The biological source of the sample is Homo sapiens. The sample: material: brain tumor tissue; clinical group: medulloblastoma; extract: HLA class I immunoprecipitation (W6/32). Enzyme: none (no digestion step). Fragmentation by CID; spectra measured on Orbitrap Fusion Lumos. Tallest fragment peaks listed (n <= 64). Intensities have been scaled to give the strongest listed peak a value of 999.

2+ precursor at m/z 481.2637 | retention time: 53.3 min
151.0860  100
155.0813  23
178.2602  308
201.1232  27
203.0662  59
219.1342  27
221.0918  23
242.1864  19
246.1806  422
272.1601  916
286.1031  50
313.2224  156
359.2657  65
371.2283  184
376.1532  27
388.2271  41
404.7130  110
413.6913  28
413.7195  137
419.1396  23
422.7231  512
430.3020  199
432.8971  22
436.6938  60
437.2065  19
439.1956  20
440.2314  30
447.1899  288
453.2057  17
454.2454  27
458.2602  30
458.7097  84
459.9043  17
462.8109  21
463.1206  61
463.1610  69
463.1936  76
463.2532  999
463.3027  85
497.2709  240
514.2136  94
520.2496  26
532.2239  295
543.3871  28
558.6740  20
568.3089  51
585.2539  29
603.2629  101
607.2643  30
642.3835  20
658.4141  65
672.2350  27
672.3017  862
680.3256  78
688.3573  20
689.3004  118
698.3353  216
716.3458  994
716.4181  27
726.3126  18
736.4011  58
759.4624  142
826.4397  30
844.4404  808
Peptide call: DSTDLVAKL
Confidence in the match: 0.85
Lower-ranked matches: anything else - 0.15
Formula: C41H72N10O16; Theoretical neutral mass: 960.5128 Da; Share of listed intensity explained: 13%; Backbone bonds with an ion: 4 of 8; Residues the ladder does not order: D1-S2, V6-L9
What each peak is: b2 203.07, y2-H2O 242.19, b3-H2O 286.10, y3-H2O 313.22, y7-H2O 2+ 371.23, b4 419.14, y4 430.30, b5-H2O 514.21, b5 532.22, y5 543.39, y6 658.41, y7 759.46
Looks chimeric with: SSLEDALKV [z=2] - y2 246.18, y3 359.27, b6 603.26, b7 716.35, b8 844.44